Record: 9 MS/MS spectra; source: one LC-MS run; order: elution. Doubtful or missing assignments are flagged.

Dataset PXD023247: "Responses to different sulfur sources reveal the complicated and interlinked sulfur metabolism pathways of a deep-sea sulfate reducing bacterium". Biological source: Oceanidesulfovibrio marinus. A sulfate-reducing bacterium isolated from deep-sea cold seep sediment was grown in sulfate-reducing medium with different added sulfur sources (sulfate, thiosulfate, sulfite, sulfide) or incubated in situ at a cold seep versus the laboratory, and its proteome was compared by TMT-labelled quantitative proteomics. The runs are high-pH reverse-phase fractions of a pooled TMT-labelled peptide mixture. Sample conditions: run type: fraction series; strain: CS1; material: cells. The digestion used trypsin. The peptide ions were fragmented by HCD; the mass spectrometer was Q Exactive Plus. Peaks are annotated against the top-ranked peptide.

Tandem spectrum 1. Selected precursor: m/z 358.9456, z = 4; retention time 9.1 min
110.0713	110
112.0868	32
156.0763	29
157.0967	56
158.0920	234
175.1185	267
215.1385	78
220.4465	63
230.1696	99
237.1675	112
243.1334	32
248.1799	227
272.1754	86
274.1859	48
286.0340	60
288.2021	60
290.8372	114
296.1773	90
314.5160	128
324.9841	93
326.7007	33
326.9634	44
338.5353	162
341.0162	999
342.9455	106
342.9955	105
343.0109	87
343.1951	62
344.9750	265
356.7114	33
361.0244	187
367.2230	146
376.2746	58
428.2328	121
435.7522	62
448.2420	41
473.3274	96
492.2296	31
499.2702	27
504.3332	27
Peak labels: nothing assigned
Leading candidate: no confident match

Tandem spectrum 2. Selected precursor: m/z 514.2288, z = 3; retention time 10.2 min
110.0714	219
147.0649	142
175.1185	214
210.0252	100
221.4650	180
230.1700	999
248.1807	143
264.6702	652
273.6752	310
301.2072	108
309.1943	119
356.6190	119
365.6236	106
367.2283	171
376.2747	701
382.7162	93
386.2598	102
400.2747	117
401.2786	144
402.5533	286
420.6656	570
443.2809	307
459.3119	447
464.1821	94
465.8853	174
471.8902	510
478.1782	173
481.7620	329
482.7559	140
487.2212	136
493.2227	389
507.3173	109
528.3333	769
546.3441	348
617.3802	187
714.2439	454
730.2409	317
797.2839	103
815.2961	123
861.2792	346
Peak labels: nothing assigned
Leading candidate: unassigned

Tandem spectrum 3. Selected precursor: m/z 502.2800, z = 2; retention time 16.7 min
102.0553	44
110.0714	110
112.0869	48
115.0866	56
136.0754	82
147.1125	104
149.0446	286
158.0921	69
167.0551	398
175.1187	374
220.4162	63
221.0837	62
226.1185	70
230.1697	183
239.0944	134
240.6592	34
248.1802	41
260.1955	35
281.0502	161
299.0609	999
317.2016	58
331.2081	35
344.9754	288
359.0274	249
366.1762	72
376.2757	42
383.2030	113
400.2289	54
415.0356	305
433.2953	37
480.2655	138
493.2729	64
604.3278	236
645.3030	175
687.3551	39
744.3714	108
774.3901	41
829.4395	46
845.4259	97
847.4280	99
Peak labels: nothing assigned
Leading candidate: no confident match

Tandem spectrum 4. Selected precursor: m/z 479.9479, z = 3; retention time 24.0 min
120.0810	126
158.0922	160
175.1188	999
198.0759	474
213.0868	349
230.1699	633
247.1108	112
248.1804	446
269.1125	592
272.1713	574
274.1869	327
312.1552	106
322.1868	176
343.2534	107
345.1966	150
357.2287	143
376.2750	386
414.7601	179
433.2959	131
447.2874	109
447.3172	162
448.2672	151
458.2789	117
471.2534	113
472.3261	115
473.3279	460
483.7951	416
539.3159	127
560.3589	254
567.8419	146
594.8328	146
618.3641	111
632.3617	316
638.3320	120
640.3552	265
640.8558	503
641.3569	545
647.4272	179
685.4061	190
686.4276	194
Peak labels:
ion	m/z
y_1+	175.1188
y_7++	539.3159
b_4++	483.7951
b_6++	567.8419
b_7++	632.3617
y_1-NH3+	158.0922
immonium F	120.0810
intact tag	230.1699
Leading candidate: [TMT6plex]-MTFK[TMT6plex]PAER (weak)

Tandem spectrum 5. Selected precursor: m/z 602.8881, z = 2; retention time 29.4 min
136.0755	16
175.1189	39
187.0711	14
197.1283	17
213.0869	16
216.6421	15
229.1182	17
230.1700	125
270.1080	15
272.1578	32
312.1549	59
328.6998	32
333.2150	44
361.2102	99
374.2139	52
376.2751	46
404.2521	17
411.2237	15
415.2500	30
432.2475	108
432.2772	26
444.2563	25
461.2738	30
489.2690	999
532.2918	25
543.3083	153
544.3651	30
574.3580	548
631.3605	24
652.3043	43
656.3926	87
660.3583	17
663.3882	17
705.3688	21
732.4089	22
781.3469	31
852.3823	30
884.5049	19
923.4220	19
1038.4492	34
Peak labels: nothing assigned
Leading candidate: no peptide assigned
Some peaks fit a peptide that may have been co-isolated: [TMT6plex]-SQSVTPDGVNFPATR (3+), giving y_1+ 175.1189, y_4+ 444.2563, b_3+ 532.2918, b_4+ 631.3605, y_6+ 705.3688, b_5+ 732.4089

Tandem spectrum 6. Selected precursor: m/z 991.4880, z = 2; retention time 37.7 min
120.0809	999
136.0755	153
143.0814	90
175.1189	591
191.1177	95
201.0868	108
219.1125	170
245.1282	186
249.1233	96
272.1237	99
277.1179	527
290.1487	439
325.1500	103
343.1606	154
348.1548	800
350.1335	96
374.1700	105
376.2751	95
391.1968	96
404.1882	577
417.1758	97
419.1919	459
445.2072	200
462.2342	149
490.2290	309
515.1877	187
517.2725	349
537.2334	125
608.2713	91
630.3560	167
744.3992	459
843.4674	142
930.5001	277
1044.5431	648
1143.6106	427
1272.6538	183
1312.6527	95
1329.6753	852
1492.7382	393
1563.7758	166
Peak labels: nothing assigned
Leading candidate: no reliable match

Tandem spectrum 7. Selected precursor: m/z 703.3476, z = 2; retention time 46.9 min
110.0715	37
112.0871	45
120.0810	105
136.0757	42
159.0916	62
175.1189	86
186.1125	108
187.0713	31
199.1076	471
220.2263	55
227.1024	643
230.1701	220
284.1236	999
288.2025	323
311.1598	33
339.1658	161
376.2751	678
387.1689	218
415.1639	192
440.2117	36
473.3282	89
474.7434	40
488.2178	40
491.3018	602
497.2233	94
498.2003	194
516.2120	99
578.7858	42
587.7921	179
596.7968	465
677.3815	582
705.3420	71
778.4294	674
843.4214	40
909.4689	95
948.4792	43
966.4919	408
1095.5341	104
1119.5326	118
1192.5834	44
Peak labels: nothing assigned
Leading candidate: no peptide assigned

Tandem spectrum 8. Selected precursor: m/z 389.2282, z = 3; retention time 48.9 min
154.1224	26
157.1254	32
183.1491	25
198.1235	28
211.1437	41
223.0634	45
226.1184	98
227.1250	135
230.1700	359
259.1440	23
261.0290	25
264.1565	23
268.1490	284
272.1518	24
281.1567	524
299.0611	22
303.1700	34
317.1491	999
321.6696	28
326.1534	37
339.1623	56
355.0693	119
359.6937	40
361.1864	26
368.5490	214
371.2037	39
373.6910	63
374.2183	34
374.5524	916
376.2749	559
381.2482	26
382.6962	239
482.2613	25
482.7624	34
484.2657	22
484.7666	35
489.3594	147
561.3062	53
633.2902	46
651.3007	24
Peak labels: nothing assigned
Leading candidate: unidentified

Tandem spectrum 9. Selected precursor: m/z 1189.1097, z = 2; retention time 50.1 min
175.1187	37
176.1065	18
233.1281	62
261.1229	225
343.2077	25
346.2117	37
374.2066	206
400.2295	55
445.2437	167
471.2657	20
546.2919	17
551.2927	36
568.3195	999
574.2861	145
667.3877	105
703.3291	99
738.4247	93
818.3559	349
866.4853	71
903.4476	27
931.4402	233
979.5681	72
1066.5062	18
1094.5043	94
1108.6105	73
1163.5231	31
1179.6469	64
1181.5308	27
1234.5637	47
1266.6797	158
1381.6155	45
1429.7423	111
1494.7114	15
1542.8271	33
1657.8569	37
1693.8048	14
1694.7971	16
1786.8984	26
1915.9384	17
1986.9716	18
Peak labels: nothing assigned
Leading candidate: no confident match